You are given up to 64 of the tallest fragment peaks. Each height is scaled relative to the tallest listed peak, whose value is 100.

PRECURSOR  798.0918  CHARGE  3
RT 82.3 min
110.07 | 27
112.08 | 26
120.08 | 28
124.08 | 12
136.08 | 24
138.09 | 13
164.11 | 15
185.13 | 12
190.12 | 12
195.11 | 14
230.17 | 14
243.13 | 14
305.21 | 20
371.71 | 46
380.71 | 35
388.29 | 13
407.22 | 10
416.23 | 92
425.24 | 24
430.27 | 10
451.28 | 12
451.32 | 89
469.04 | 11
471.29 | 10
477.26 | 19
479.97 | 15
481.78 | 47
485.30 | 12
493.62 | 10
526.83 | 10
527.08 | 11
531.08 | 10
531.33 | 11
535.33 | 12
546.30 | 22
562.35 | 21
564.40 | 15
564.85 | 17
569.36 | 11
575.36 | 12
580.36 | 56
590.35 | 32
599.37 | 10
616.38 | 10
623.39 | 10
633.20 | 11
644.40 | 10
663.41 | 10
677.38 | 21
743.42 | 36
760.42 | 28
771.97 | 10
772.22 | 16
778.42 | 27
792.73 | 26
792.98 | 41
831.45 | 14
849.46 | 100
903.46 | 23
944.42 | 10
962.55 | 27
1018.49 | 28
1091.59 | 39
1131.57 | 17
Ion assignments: 451.32 y1 | 580.36 y2 | 743.42 y3 | 903.46 y4 | 1018.49 y5 | 1131.57 y6 | 477.26 b2 | 590.35 b3 | 677.38 b4 | 778.42 b5 | 849.46 b6 | 962.55 b7 | 1091.59 b8 | 760.42 b5-H2O | 831.45 b6-H2O | 562.35 a3 | 185.13 internal AL | 243.13 internal LE | 136.08 imm(Y) | 305.21 whole tag
Top candidate: [TMTpro]-GDLSTALEVAIDC[Carbamidomethyl]YEK[TMTpro]
Posterior probability: 0.99
Modified residues: a TMTpro tag on the N-terminus, carbamidomethylation on C13 and a TMTpro tag on K16
Formula: C92[13C]14H172N20[15N]4O35S
Cleavages seen: 13 of 15
Protein: Leucine-rich PPR motif-containing protein, mitochondrial (LRPPRC, P42704)
Location: 836-851
Taxon: Homo sapiens
Measured neutral mass: 2391.254 Da
Residues the ladder does not order: G1-D2, V9-A10

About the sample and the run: Sample source (organism): Homo sapiens. The study asks how 3D spheroid culture, which mimics malignant peritoneal effusion, changes the proteome and phosphoproteome of high grade endometrial carcinoma cells, and whether the kinase MAPK14 (p38a) is needed for these changes. Wild type and MAPK14 knockout HEC-50B cells were grown as 2D monolayers or 3D spheroids for 12 days in biological triplicate, then TMTpro 16plex labelled and pooled. These runs are the phosphopeptide-enriched fractions of the pooled plex. The sample: strain: HEC-50B; material: cells; time: 12 days culture; extract: phosphopeptides (Fe-NTA enrichment); mixed conditions: wild type and MAPK14 knockout, 2D monolayer and 3D spheroid; fraction: 3. Peptides were produced with trypsin as the protease. Peptides were fragmented with HCD and the spectra were recorded on Orbitrap Exploris 480.